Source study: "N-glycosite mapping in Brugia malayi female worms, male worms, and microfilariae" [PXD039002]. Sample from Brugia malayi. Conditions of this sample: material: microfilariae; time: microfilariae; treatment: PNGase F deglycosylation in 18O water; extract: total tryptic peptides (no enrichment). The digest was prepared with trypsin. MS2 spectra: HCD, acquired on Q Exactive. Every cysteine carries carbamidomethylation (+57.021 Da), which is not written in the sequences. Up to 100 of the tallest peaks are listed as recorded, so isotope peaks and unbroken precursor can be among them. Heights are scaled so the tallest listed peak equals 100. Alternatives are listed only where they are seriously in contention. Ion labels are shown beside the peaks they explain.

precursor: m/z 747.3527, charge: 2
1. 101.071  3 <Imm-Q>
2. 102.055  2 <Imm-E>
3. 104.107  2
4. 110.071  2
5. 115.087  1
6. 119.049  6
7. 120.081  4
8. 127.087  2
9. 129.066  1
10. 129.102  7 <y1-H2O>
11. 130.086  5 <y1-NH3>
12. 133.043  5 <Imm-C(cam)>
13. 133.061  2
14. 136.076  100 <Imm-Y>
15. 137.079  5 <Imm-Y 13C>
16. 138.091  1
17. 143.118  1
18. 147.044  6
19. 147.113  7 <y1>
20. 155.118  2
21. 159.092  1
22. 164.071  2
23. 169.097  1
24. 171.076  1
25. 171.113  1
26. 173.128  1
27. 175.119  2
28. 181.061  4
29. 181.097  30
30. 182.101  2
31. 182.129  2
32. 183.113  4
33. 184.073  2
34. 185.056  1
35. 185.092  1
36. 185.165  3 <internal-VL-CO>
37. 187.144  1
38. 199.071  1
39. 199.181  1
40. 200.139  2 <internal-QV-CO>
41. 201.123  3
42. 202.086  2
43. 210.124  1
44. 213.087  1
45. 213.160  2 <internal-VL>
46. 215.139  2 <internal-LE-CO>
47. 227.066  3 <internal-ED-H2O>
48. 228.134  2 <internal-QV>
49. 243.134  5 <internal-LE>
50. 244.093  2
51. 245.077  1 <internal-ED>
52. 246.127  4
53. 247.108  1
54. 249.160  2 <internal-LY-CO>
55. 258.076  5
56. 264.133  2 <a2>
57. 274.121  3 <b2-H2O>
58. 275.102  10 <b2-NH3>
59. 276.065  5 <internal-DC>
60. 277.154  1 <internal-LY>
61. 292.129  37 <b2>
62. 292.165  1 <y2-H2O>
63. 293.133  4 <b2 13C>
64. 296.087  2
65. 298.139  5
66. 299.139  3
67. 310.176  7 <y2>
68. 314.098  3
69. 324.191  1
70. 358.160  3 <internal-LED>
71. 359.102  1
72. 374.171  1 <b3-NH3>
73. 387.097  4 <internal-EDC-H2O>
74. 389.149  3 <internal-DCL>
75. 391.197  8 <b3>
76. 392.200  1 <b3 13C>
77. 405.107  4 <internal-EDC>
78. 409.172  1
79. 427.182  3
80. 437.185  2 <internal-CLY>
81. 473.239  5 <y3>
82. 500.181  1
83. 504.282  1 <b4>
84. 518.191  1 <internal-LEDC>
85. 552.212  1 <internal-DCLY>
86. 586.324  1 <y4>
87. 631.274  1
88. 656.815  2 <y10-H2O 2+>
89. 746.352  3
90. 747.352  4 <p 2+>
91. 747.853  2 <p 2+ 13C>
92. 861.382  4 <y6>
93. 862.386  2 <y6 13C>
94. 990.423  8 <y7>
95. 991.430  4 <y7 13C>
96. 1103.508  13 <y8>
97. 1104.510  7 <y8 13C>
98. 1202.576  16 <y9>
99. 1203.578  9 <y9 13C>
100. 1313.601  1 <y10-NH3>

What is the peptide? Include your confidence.
YQVLEDCLYYK, probability 0.99